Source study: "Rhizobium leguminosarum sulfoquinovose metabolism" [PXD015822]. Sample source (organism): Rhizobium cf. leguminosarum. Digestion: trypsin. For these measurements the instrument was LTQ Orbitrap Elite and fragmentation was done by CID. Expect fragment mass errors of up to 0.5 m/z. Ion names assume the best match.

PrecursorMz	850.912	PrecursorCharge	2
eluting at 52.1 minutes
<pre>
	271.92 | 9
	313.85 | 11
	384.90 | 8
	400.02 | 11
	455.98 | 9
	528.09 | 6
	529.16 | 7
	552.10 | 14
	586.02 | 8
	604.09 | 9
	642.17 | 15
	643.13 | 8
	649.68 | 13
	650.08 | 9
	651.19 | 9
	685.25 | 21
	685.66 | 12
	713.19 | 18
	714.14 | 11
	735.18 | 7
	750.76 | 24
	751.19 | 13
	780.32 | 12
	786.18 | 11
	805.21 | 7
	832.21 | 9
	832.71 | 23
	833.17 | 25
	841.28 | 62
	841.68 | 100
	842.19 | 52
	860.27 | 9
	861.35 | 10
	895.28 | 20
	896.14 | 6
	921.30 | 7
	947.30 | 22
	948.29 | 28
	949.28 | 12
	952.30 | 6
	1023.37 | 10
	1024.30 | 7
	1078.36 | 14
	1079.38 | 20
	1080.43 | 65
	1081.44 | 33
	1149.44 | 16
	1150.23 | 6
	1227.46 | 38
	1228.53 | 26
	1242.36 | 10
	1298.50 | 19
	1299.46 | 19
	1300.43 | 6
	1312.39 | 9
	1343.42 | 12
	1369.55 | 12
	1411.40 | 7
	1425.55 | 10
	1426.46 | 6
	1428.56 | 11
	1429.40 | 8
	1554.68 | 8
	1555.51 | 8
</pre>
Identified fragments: y4 552.10, y5 651.19, y6 780.32, y7 895.28, y8 1023.37, y9 1080.43, y10 1227.46, y11 1298.50, y11^2 649.68, y12 1369.55, y12^2 685.25, y13^2 750.76, y14^2 786.18, b9 921.30, b11 1149.44, b12 1312.39, b13 1425.55, b13^2 713.19, b4-H2O 384.90, b5-H2O 455.98, b6-NH3 604.09, b14 or y14-NH3 1554.68, precursor-H2O^2 841.68, y7 iso1 896.14, y8 iso1 1024.30, y9 iso1 1081.44, y10 iso1 1228.53, y11 iso1 1299.46, b13 iso1 1426.46
Proposed sequence: EAMAAFGKDEVYLEK
Posterior probability: 99%
Chemical formula: C76H117N17O25S | Matched intensity: 53% | Precursor neutral mass: 1699.809 Da | Residues whose order the peaks leave open: E14-K15